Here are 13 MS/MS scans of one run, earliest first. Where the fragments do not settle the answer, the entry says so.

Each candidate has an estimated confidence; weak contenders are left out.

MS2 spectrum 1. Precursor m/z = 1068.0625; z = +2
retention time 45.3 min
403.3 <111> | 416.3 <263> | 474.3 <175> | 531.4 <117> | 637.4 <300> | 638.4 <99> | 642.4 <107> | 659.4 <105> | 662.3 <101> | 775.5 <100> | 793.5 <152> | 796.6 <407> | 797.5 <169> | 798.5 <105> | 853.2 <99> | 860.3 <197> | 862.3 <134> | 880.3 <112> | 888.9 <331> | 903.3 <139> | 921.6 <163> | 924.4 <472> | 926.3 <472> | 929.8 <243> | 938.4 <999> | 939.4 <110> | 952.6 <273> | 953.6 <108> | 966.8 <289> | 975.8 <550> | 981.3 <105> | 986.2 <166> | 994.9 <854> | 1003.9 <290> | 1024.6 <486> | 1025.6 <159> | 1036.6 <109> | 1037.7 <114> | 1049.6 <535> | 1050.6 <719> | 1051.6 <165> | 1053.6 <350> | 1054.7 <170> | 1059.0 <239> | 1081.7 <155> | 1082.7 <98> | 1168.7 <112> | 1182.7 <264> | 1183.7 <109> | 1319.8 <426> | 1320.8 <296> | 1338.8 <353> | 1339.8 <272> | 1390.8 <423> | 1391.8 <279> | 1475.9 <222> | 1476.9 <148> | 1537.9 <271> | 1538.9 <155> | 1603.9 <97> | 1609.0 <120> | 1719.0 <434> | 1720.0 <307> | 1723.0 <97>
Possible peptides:
* AIVGANAFAHESGIHQDGVLK isolated at M+1 - 99%
Mods: none
Calculated monoisotopic mass: 2133.0967 Da
Order not shown by the fragments: A1-I2, G4-A5, G13-I14, G18-K21
Assigned peaks:
y4: 416.3
y5: 531.4
y6: 659.4
y7: 796.6
y10: 1053.6
y11: 1182.7
y12: 1319.8
y13: 1390.8
y14: 1537.9
y15: 1609.0
y16: 1723.0
y18^2: 926.3
y19^2: 975.8
b10: 952.6
b11: 1081.7
b12: 1168.7
b14: 1338.8
b15: 1475.9
b16: 1603.9
b17: 1719.0
y6-NH3: 642.4
y16-H2O^2: 853.2
y9 or y19-H2O^2: 966.8
precursor-H2O^2: 1059.0
b10 M+1: 953.6
y10 M+1: 1054.7
b11 M+1: 1082.7
y11 M+1: 1183.7
b14 M+1: 1339.8
y13 M+1: 1391.8
b15 M+1: 1476.9
y14 M+1: 1538.9
b17 M+1: 1720.0

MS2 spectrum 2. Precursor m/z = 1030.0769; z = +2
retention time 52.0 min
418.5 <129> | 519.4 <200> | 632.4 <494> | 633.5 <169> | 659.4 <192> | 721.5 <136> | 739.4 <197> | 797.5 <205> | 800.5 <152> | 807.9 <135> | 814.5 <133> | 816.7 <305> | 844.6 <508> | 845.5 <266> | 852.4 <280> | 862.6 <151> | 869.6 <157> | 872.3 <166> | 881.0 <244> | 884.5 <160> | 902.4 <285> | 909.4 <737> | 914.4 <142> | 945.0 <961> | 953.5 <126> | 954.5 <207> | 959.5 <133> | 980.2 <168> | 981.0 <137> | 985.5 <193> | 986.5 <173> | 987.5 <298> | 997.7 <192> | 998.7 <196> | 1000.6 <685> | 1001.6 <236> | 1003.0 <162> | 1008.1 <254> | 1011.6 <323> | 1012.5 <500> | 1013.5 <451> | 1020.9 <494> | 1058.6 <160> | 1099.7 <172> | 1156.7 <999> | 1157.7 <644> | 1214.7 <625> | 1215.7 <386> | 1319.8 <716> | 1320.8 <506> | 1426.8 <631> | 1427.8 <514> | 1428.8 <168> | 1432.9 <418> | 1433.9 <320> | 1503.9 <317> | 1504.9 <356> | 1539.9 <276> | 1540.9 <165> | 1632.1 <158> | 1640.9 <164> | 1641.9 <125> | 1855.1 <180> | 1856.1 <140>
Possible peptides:
* VAAGGAQALYGVRPDITTLGK isolated at M+1 - 99%
Mods: none
Calculated monoisotopic mass: 2057.1269 Da
Protein: Glutamate-1-semialdehyde 2,1-aminomutase (hemL, A0A1E7YK46)
Order not shown by the fragments: G4-A6, P14-D15, T18-L19, G20-K21
Assigned peaks:
y4: 418.5
y5: 519.4
y6: 632.4
y8: 844.6
y9: 1000.6
y10: 1099.7
y11: 1156.7
y12: 1319.8
y13: 1432.9
y14: 1503.9
y15: 1632.1
y15^2: 816.7
y18^2: 909.4
y19^2: 945.0
y20^2: 980.2
b9: 739.4
b10: 902.4
b11: 959.5
b12: 1058.6
b13: 1214.7
b15: 1426.8
b16: 1539.9
b17: 1640.9
b19: 1855.1
b9-H2O: 721.5
b10-H2O: 884.5
precursor-H2O^2: 1020.9
y6 M+1: 633.5
y8 M+1: 845.5
y9 M+1: 1001.6
y11 M+1: 1157.7
b13 M+1: 1215.7
y12 M+1: 1320.8
b15 M+1: 1427.8
y13 M+1: 1433.9
y14 M+1: 1504.9
b16 M+1: 1540.9
b17 M+1: 1641.9
b19 M+1: 1856.1

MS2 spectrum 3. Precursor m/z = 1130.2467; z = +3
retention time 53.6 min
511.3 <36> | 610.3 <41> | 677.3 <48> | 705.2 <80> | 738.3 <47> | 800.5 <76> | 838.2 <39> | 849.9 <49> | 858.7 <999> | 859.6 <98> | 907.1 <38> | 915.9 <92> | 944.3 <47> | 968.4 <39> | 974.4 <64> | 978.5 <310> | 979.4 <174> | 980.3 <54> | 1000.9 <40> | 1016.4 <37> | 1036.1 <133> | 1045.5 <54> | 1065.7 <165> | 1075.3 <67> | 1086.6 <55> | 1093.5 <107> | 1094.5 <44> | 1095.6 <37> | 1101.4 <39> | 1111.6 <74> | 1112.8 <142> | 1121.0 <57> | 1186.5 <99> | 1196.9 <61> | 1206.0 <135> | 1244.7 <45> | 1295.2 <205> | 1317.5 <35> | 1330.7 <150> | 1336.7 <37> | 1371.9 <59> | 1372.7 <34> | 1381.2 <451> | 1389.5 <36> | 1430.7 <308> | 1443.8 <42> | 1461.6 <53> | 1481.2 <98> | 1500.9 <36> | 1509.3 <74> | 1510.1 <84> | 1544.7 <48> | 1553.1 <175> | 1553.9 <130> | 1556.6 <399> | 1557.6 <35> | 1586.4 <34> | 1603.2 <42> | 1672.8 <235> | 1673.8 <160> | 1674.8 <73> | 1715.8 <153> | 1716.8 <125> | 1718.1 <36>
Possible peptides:
* SPVSGTVTATNEDVAKDPGLIN[+0.9840]KDPYGSGWIAK - 85%
Mods: deamidation on N22
Calculated monoisotopic mass: 3387.6834 Da
Protein: Glycine cleavage system H protein (gcvH, A0A1E7YWM3)
Order not shown by the fragments: S1-V3, N11-D13, V14-D17, P18-I21, N22-K23, P25-I31, A32-K33
Assigned peaks:
y9: 978.5
y10: 1093.5
y12: 1336.7
y16^2: 858.7
y20^2: 1065.7
y23^2: 1244.7
y24^2: 1295.2
y25^2: 1330.7
y26^2: 1381.2
y27^2: 1430.7
y28^2: 1481.2
y29^2: 1510.1
y30^2: 1553.1
y30^3: 1036.1
b9: 800.5
b17: 1672.8
b24^2: 1206.0
b31^2: 1586.4
b6-H2O: 511.3
b7-H2O: 610.3
y9 M+1: 979.4
y10 M+1: 1094.5
b17 M+1: 1673.8

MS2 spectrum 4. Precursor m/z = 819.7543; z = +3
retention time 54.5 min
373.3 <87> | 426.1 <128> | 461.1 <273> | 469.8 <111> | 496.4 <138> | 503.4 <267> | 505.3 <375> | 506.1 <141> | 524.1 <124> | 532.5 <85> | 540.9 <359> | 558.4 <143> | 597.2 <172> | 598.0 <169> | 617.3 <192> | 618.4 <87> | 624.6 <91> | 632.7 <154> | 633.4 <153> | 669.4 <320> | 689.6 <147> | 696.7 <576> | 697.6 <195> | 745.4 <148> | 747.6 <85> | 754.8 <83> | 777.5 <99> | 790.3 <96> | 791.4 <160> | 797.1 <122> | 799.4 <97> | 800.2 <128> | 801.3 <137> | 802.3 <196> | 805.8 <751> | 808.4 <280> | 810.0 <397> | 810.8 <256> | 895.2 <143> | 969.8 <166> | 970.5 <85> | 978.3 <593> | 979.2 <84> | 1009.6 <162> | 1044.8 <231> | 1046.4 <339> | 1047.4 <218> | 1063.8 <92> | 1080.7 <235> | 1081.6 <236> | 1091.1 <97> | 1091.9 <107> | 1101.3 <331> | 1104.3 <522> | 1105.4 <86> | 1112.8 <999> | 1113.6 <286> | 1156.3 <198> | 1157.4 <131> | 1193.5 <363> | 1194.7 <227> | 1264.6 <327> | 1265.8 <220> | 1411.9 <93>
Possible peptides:
* [+43.0058]-RIINEPTAAALAFGEDKNPGDSK - 80%
Assigned peaks:
y5: 503.4
y6: 617.3
y7: 745.4
y7^2: 373.3
y10: 1046.4
y11: 1193.5
y13^2: 689.6
y18^2: 895.2
b3: 426.1
b5: 669.4
b8^2: 469.8
b9: 1009.6
b9^2: 505.3
b10: 1080.7
b10^2: 540.9
b13: 1411.9
b15^2: 799.4
b18^2: 978.3
b21^2: 1112.8
b22^2: 1156.3
y12^2 or b12^2: 632.7
y12 or b12: 1264.6
y6 M+1: 618.4
y10 M+1: 1047.4
y11 M+1: 1194.7

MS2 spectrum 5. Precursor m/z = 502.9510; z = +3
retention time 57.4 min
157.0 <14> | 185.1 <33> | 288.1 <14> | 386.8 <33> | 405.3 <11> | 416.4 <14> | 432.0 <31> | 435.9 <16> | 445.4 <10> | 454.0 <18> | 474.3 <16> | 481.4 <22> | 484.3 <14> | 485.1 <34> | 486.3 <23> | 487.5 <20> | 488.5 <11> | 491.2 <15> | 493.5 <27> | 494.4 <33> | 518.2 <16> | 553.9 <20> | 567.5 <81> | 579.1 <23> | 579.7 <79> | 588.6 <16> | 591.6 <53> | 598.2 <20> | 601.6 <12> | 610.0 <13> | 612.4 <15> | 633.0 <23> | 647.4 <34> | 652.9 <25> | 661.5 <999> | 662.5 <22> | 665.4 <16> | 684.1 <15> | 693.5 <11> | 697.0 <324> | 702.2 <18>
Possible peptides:
* IAGMNLYGLRELR isolated at M+1 - 99%
Mods: none
Calculated monoisotopic mass: 1504.8184 Da
Order not shown by the fragments: N5-R13
Assigned peaks:
y9^2: 567.5
y10^2: 633.0
y11^2: 661.5
y12^2: 697.0
b2: 185.1

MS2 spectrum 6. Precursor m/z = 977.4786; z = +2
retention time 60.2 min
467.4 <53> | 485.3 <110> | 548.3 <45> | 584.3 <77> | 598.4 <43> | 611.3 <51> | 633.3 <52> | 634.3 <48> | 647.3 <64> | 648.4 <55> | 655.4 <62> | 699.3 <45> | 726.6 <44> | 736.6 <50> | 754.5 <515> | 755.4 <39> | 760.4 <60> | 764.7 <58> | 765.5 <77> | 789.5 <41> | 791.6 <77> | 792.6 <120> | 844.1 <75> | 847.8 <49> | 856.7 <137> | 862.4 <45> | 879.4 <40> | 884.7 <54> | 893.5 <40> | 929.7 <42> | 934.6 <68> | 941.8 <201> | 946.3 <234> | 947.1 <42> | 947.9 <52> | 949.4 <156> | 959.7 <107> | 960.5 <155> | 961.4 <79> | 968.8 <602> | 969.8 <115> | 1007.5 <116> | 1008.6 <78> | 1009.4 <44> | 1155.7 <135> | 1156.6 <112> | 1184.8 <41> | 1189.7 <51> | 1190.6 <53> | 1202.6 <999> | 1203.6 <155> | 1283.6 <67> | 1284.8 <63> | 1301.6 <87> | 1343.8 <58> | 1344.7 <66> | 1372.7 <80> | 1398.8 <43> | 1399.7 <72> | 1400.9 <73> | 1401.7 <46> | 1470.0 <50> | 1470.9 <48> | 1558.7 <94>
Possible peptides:
* EIELADKFEN[+0.9840]MGAQMVK - 55%
* EIELADKFENMGAQ[+0.9840]MVK - 35%
The site of the modification is ambiguous.
Protein: Chaperonin GroEL (groEL, A0A1E7YW66)
Assigned peaks for the first candidate:
y6: 633.3
y8: 879.4
y10: 1155.7
y11: 1283.6
y12: 1398.8
y15^2: 856.7
b4: 485.3
b8: 946.3
b10: 1190.6
y8-NH3: 862.4
b4-H2O: 467.4
precursor-H2O^2: 968.8
b8 M+1: 947.1
y10 M+1: 1156.6
y11 M+1: 1284.8

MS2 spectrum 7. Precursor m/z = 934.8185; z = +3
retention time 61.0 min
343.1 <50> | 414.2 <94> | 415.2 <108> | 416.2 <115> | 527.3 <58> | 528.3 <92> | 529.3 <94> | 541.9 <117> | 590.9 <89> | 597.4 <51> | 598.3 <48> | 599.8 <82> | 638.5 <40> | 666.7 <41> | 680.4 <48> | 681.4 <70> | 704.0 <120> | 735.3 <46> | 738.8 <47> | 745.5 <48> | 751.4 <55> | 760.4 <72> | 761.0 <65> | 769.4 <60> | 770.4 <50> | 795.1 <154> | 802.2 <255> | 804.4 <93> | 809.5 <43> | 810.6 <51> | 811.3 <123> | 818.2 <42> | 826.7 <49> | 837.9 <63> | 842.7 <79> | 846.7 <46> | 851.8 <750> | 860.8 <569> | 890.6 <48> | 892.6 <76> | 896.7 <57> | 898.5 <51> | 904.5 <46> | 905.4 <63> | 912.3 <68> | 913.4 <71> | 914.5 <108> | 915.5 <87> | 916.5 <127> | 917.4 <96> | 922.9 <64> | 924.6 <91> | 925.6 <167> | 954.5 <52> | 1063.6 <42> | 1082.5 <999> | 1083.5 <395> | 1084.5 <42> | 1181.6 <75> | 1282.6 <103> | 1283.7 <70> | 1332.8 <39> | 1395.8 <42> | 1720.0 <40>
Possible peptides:
* ERAVAALGGEPQGAVITVPAYFDDAQR isolated at M+1 - 90%
Mods: none
Calculated monoisotopic mass: 2800.4144 Da
Protein: Chaperone protein HscA homolog (hscA, A0A1E7YJM3)
Order not shown by the fragments: E1-A5, A6-E10, P11-V15, P19-A20, Y21-R27
Assigned peaks:
y7: 914.5
y9: 1082.5
y9^2: 541.9
y10: 1181.6
y11: 1282.6
y12: 1395.8
y17^2: 924.6
b5: 527.3
b10: 954.5
b15^2: 704.0
b16^2: 760.4
b17^2: 811.3
b18: 1720.0
b18^2: 860.8
b17-H2O^2: 802.2
b18-H2O^2: 851.8
y9 M+1: 1083.5
y11 M+1: 1283.7

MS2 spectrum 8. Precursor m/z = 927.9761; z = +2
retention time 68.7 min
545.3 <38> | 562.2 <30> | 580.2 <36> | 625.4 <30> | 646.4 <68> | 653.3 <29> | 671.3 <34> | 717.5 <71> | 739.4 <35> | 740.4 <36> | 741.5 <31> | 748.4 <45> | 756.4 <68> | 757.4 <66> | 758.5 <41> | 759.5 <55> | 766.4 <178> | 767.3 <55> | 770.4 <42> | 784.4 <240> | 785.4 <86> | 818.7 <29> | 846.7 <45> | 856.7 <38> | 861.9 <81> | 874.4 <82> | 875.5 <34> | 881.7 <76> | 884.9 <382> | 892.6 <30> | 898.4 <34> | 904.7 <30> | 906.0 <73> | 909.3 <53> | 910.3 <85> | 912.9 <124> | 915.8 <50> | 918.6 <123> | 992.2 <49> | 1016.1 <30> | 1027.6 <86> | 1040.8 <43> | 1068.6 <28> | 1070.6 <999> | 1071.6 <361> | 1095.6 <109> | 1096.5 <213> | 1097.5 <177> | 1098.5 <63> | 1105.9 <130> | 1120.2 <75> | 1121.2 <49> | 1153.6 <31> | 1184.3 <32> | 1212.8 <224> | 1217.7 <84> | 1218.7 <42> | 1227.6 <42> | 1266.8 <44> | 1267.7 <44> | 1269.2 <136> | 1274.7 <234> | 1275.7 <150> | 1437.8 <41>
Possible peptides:
* LSDTYGFPVDLTADIAR isolated at M+1 - 99%
Mods: none
Calculated monoisotopic mass: 1852.9207 Da
Order not shown by the fragments: L1-T4, P8-V9, A13-R17
Assigned peaks:
y5: 545.3
y6: 646.4
y7: 759.5
y8: 874.4
y10: 1070.6
y11: 1217.7
y12: 1274.7
y13: 1437.8
b5: 580.2
b7: 784.4
b10: 1095.6
y16-H2O^2: 861.9
b5-H2O: 562.2
b7-H2O: 766.4
a7: 756.4
precursor-H2O^2: 918.6
b7 M+1: 785.4
y8 M+1: 875.5
y10 M+1: 1071.6
y11 M+1: 1218.7
y12 M+1: 1275.7

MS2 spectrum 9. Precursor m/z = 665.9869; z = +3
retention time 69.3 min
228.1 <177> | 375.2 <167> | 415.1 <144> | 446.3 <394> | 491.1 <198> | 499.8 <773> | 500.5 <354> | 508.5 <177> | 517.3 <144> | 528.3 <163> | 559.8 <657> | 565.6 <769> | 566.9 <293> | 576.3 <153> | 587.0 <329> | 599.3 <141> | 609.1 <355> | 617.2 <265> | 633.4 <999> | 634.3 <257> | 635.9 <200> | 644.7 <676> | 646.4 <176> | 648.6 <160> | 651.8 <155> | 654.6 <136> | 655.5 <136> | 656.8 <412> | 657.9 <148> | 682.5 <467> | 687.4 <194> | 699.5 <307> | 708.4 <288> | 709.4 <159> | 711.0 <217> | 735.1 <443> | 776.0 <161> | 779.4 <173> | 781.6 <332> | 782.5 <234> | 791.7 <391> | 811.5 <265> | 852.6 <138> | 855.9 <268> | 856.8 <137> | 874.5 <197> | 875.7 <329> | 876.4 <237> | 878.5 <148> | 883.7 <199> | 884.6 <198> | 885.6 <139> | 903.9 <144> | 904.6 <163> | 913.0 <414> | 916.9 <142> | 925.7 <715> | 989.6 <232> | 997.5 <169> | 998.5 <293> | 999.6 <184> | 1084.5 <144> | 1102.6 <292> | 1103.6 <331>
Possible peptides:
* [+43.0058]-EIELADKFENMGAQMVK - 90%
Mods: carbamylation on the N-terminus
Calculated monoisotopic mass: 1994.9441 Da
Protein: Chaperonin GroEL (groEL, A0A1E7YW66)
Order not shown by the fragments: D6-F8, A13-M15
Assigned peaks:
y5: 576.3
y6: 633.4
y8: 878.5
y12^2: 699.5
y13^2: 735.1
y14^2: 791.7
y15^2: 855.9
y16^3: 609.1
b3: 415.1
b4: 528.3
b5: 599.3
b8: 989.6
b9^2: 559.8
b10^2: 617.2
b11^2: 682.5
b12^2: 711.0
b15^2: 875.7
b16^2: 925.7
y2-H2O: 228.1
y6 M+1: 634.3

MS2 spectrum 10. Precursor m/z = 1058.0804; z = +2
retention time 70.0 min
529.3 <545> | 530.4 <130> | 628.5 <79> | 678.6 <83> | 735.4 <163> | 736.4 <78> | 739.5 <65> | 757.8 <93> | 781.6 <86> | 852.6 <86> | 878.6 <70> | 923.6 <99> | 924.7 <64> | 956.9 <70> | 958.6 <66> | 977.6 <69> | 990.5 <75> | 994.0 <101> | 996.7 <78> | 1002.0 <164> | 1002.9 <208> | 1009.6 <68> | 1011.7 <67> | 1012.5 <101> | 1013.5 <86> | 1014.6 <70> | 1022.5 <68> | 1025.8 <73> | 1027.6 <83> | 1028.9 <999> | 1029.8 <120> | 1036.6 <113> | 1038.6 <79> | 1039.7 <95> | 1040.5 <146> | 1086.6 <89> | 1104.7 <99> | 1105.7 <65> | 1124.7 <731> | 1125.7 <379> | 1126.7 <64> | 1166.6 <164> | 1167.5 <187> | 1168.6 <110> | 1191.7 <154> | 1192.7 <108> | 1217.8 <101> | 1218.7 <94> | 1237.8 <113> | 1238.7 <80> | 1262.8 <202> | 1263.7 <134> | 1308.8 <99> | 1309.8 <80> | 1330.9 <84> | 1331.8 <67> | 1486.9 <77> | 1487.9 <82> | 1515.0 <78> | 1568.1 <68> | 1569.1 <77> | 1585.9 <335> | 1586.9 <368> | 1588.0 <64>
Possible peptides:
* LGGAQAVAALAYGTELVPAVDK isolated at M+1 - 75%
Assigned peaks:
y5: 529.3
y6: 628.5
y10: 1028.9
y11: 1191.7
y12: 1262.8
b9: 739.5
b10: 852.6
b11: 923.6
b12: 1086.6
b16: 1486.9
b17: 1585.9
y10-NH3: 1011.7
b17-H2O: 1568.1
y5 M+1: 530.4
b11 M+1: 924.7
y10 M+1: 1029.8
y11 M+1: 1192.7
y12 M+1: 1263.7
b16 M+1: 1487.9
b17 M+1: 1586.9

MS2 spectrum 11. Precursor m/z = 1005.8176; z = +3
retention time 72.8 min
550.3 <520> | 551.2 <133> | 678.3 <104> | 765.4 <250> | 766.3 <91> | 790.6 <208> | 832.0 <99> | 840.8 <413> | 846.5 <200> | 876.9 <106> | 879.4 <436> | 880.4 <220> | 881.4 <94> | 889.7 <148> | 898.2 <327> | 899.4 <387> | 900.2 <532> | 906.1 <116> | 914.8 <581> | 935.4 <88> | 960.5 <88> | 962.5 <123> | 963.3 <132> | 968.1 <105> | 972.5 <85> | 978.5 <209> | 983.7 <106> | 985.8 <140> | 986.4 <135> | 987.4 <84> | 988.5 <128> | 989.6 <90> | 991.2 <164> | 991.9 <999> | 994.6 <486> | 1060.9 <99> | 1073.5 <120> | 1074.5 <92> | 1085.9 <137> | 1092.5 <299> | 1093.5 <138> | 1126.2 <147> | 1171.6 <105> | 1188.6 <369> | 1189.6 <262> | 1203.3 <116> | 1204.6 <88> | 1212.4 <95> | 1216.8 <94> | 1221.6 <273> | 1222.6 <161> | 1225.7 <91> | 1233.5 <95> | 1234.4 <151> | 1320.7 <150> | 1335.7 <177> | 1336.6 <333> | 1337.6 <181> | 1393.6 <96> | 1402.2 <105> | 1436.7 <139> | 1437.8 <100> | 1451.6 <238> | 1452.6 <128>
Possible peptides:
* [+43.0058]-AVYEALRGGLDFTKDDENVNSQPFMR - 70%
Assigned peaks:
y4: 550.3
y5: 678.3
y6: 765.4
y7: 879.4
y8: 978.5
y9: 1092.5
y10: 1221.6
y11: 1336.6
y12: 1451.6
y13^2: 790.6
y14^2: 840.8
y15^2: 914.8
b7: 846.5
b9: 960.5
b10: 1073.5
b11: 1188.6
b12: 1335.7
b13: 1436.7
b16^2: 898.2
b17^2: 962.5
b20^2: 1126.2
b22^2: 1233.5
b11-NH3: 1171.6
y4 M+1: 551.2
y6 M+1: 766.3
y7 M+1: 880.4
y9 M+1: 1093.5
b11 M+1: 1189.6
y10 M+1: 1222.6
y11 M+1: 1337.6
b13 M+1: 1437.8
y12 M+1: 1452.6

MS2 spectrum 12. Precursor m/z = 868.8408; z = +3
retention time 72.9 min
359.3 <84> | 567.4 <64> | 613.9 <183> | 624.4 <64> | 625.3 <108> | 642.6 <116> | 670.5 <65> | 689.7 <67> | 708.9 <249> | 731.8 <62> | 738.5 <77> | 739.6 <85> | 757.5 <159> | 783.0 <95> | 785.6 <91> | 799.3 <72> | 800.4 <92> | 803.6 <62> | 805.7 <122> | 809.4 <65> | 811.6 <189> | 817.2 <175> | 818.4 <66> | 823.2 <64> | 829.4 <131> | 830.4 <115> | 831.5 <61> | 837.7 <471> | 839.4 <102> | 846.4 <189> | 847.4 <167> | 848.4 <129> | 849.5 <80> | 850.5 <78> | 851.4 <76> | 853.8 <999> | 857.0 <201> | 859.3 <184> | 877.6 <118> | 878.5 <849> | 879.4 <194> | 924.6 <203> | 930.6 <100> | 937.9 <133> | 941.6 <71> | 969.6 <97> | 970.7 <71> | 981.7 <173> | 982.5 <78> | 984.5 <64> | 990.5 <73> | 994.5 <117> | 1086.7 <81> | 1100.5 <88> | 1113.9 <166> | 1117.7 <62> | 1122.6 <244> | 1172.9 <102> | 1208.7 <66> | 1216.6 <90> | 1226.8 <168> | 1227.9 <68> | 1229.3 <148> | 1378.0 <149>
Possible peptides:
* AVAVKPEVILLDEPTSALDPIATLK isolated at M+1 - 90%
Mods: none
Calculated monoisotopic mass: 2602.4833 Da
Protein: Phosphate ABC transporter ATP-binding protein (BAE27_13550, A0A1E7Z0M7)
Order not shown by the fragments: A1-L11, P14-S16, A17-L18, P20-I21, T23-L24
Assigned peaks:
y6: 642.6
y7: 757.5
y9: 941.6
y12: 1226.8
y12^2: 613.9
b11^2: 567.4
b12^2: 625.3
b13: 1378.0
b13^2: 689.7
b19^2: 981.7
b21^2: 1086.7
b22^2: 1122.6
b24^2: 1229.3
y6-H2O: 624.4
y7-H2O: 739.6
b16-H2O^2: 823.2
b23^2 or y22-H2O^2: 1172.9
y12 M+1: 1227.9

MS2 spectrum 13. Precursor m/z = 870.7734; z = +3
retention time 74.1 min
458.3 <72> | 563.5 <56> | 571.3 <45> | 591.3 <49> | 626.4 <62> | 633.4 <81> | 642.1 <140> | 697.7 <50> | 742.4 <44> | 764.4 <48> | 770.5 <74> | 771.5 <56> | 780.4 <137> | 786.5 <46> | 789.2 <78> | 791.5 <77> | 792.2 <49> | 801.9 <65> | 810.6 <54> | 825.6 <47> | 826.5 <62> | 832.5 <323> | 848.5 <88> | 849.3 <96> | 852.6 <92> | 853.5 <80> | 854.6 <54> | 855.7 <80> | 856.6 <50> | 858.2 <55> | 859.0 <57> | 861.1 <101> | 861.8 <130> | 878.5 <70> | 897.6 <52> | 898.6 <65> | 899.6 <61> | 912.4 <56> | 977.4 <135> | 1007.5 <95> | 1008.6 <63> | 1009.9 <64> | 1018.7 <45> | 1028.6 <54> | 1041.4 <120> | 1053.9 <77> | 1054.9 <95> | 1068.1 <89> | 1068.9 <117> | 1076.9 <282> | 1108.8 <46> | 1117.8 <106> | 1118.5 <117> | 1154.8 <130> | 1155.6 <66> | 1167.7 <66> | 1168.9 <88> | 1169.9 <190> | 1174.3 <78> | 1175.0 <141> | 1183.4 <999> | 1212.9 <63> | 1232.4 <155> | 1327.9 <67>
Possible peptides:
* DGVSVAKEIELADKFENMGAQMVK isolated at M+1 - 90%
* DGVSVAKEIELADKFEN[+0.9840]MGAQMVK - 10%
The 1 Da shift has two readings: isotope or deamidation.
Mods: none
Calculated monoisotopic mass: 2608.2877 Da
Protein: Chaperonin GroEL (groEL, A0A1E7YW66)
Order not shown by the fragments: G2-V3, S4-V5, I9-E10, L11-D13, G19-V23
Assigned peaks for the first candidate:
y6: 633.4
y7: 764.4
y8: 878.5
y9: 1007.5
y10: 1154.8
y11^2: 642.1
y14^2: 791.5
y16^2: 912.4
y17^2: 977.4
y18^2: 1041.4
y19^2: 1076.9
y21^2: 1169.9
y21^3: 780.4
y23^3: 832.5
b5: 458.3
b8: 786.5
b10: 1028.6
b13: 1327.9
b23^2: 1232.4
y9 M+1: 1008.6

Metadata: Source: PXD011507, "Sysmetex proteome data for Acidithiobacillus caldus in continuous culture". The sample derives from Acidithiobacillus caldus. Protease: trypsin. Instrument: LTQ Orbitrap Elite (fragmentation by CID). The fragment scans are low resolution (about ±0.5 m/z).